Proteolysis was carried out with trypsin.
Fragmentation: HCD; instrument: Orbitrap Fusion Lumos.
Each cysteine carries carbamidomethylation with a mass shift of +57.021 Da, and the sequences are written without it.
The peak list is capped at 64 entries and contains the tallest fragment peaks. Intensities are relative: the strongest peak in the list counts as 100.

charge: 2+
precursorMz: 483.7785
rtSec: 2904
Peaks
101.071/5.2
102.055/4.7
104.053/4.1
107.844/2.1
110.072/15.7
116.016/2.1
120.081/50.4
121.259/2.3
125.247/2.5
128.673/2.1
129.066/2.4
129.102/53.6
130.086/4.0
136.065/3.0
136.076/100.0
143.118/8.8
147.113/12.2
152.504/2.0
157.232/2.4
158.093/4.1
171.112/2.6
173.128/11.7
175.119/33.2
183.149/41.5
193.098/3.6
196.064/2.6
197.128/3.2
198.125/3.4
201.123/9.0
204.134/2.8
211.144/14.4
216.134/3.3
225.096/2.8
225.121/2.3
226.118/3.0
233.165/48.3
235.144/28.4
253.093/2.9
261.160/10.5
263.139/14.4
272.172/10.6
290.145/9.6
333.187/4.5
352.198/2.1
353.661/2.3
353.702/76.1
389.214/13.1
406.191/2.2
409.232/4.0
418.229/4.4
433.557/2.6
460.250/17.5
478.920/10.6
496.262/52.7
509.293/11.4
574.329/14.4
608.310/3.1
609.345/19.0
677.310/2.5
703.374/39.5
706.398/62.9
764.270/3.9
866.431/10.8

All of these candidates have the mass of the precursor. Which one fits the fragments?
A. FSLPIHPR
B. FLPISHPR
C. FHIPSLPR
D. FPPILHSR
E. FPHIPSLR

Best fit: B

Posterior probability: 99%
Interpreted peaks: 110.072 is imm. H, 120.081 is imm. F, 158.093 is y1-NH3, 173.128 is int IS-CO, 175.119 is y1, 183.149 is int LP-CO, 201.123 is int IS, 211.144 is int LP, 225.096 is int SH, 233.165 is a2, 261.160 is b2, 272.172 is y2, 353.702 is y6++, 409.232 is y3, 496.262 is y4, 609.345 is y5, 706.398 is y6